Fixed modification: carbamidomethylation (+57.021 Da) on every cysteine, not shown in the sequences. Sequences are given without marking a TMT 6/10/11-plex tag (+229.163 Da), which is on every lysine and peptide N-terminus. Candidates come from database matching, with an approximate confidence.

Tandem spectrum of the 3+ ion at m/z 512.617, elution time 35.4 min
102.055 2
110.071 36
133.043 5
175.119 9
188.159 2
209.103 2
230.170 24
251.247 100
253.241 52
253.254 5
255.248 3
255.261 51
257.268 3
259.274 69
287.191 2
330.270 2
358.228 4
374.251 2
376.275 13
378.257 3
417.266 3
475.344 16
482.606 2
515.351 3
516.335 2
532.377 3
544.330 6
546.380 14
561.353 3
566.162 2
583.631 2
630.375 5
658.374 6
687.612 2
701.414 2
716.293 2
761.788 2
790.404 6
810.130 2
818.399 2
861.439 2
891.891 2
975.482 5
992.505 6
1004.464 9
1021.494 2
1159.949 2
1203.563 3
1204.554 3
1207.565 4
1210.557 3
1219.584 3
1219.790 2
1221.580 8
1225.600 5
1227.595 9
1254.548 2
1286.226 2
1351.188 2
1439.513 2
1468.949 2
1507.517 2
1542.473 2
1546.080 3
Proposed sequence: GASVNCADKR
Estimated probability: 90%
Modifications: only the fixed ones
Chemical formula: C57[13C]8H112N18[15N]2O20S
Monoisotopic mass: 1534.8292 Da
Matched intensity: 18%
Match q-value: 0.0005
Precursor neutral mass: 1534.829 Da
Annotated peaks:
102.055 2 unknown
110.071 36 unknown
133.043 5 immonium C(cam)
175.119 9 y1
188.159 2 unknown
209.103 2 unknown
230.170 24 intact tag
251.247 100 unknown
253.241 52 unknown
253.254 5 unknown
255.248 3 unknown
255.261 51 unknown
257.268 3 unknown
259.274 69 unknown
287.191 2 b1
330.270 2 unknown
358.228 4 b2
374.251 2 unknown
376.275 13 unknown
378.257 3 unknown
417.266 3 a3
475.344 16 unknown
482.606 2 unknown
515.351 3 y2-NH3
516.335 2 a4
532.377 3 y2
544.330 6 b4
546.380 14 unknown
561.353 3 unknown
566.162 2 unknown
583.631 2 unknown
630.375 5 y3-NH3
658.374 6 b5
687.612 2 unknown
701.414 2 y4-NH3
716.293 2 unknown
761.788 2 unknown
790.404 6 a6
810.130 2 unknown
818.399 2 b6
861.439 2 y5-NH3
891.891 2 unknown
975.482 5 y6-NH3
992.505 6 y6
1004.464 9 b8
1021.494 2 unknown
1159.949 2 unknown
1203.563 3 unknown
1204.554 3 unknown
1207.565 4 unknown
1210.557 3 unknown
1219.584 3 unknown
1219.790 2 unknown
1221.580 8 unknown
1225.600 5 unknown
1227.595 9 unknown
1254.548 2 unknown
1286.226 2 unknown
1351.188 2 unknown
1439.513 2 unknown
1468.949 2 unknown
1507.517 2 unknown
1542.473 2 unknown
1546.080 3 unknown

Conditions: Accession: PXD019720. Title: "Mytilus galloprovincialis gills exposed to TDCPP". This one is from Mytilus galloprovincialis. Experimental condition: run type: fraction series; material: gills; mixed conditions: control, solvent control (acetone) and TDCPP 10 µg/L at 7 and 28 days; extract: high pH reversed-phase peptide fraction; fraction: fraction 4. Peptides were produced with trypsin as the protease. Mass spectrometer: LTQ Orbitrap Elite.